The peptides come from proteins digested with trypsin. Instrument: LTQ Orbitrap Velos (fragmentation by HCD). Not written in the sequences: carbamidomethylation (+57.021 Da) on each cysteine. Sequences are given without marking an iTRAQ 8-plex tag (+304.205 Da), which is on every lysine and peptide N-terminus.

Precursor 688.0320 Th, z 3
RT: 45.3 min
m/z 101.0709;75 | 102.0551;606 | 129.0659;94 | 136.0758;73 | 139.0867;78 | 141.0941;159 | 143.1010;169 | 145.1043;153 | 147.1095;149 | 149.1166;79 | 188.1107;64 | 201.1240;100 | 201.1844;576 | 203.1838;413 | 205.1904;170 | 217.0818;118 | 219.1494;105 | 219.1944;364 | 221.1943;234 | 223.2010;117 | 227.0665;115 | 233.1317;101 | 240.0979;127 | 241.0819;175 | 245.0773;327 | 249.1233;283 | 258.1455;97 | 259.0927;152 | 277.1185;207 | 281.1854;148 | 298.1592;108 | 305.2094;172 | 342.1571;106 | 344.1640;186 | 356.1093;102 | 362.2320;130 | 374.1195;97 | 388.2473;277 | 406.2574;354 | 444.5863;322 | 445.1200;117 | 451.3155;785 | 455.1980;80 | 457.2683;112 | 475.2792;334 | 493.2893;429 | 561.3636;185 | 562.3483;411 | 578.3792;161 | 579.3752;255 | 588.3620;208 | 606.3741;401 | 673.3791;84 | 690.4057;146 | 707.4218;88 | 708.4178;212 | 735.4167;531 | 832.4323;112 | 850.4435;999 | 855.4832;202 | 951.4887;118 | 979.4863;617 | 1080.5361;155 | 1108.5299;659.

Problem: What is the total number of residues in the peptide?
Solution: The peptide has 12 residues.

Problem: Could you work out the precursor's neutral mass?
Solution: 2061.074 Da, calculated as (m/z − 1.00728) × 3.

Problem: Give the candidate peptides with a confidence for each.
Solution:
1. TSLEDEEVFEQK	almost certain, 99%

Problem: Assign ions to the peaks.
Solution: imm(Q) (101.0709), imm(E) (102.0551), internal SL (201.1240), internal ED-28 (217.0818), internal ED-18 (227.0665), internal EE-18 (241.0819), internal ED (245.0773), internal FE-28 (249.1233), internal EE (259.0927), internal FE (277.1185), cleaved tag (305.2094), internal EDE-18 (356.1093), internal EDE (374.1195), b1 (406.2574), y1 (451.3155), b2-18 (475.2792), b2 (493.2893), y2-18 (561.3636), y2-17 (562.3483), a3 (578.3792), y2 (579.3752), b3-18 (588.3620), b3 (606.3741), y3-18 (690.4057), a4 (707.4218), y3 (708.4178), b4 (735.4167), b5-18 (832.4323), b5 (850.4435), y4 (855.4832), a6 (951.4887), b6 (979.4863), a7 (1080.5361), b7 (1108.5299)

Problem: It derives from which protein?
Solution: Mitochondrial tRNA-specific 2-thiouridylase 1 (Trmu, B1WC37, Rattus norvegicus), residues 131 to 142; it is shared, with other genes numbering 1.

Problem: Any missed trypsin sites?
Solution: No.

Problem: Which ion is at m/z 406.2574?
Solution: The peak at m/z 406.2574 belongs to b1, i.e. the first residue (T), charge 1+.

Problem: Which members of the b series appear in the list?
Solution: b1, b2, b3, b4, b5, b6 and b7.